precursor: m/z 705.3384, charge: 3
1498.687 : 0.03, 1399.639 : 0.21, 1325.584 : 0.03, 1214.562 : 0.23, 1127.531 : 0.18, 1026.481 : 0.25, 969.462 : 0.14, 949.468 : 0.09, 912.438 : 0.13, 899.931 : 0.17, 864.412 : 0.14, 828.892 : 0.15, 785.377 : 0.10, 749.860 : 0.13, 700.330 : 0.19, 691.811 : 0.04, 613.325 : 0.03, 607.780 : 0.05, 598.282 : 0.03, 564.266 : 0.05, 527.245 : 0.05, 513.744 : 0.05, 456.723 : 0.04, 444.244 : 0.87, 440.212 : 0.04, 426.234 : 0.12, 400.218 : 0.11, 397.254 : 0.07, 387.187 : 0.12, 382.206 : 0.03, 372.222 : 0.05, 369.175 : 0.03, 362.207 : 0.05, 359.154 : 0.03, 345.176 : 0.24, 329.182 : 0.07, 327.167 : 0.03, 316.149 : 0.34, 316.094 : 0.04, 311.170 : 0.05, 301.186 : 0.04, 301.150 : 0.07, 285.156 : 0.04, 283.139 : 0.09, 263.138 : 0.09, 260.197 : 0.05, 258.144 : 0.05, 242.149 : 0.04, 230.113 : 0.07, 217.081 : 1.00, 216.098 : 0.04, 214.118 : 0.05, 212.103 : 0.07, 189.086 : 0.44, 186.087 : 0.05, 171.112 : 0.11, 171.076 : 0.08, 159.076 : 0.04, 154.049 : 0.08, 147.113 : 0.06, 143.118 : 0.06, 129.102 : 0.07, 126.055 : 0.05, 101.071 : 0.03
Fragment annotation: 147.113 -> y1 | 260.197 -> y2 | 397.254 -> y3 | 613.325 -> y5 | 912.438 -> y8 | 456.723 -> y8^2 | 969.462 -> y9 | 1026.481 -> y10 | 513.744 -> y10^2 | 1127.531 -> y11 | 564.266 -> y11^2 | 1214.562 -> y12 | 607.780 -> y12^2 | 1399.639 -> y14 | 700.330 -> y14^2 | 749.860 -> y15^2 | 785.377 -> y16^2 | 828.892 -> y17^2 | 864.412 -> y18^2 | 899.931 -> y19^2 | 949.468 -> y20^2 | 217.081 -> b2 | 316.149 -> b3 | 387.187 -> b4 | 129.102 -> y1-H2O | 1325.584 -> y13-NH3 | 691.811 -> y14-NH3^2 | 369.175 -> b4-H2O | 440.212 -> b5-H2O | 527.245 -> b6-H2O | 598.282 -> b7-H2O | 189.086 -> a2 | 143.118 -> int(VA-CO) | 159.076 -> int(AS) | 171.112 -> int(VA) | 186.087 -> int(GQ) | 212.103 -> int(GGP) | 216.098 -> int(QS) | 230.113 -> int(AAS) | 242.149 -> int(VAA) | 258.144 -> int(SAV) | 285.156 -> int(VGQ) | 301.150 -> int(AASA) | 329.182 -> int(VAAS) | 101.071 -> immonium Q
Proposed peptide: SEVAASAVGQSTGGPDSSEHLK (confident, 99%)
Elemental formula: C86H140N26O36 | Theoretical neutral mass: 2112.9924 Da | Explained intensity: 72%

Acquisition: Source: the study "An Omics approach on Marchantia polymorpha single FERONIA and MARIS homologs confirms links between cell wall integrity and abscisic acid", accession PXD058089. Sample origin: Marchantia polymorpha. Proteins were cut into peptides with trypsin. Instrument and fragmentation method: Q Exactive Plus, HCD.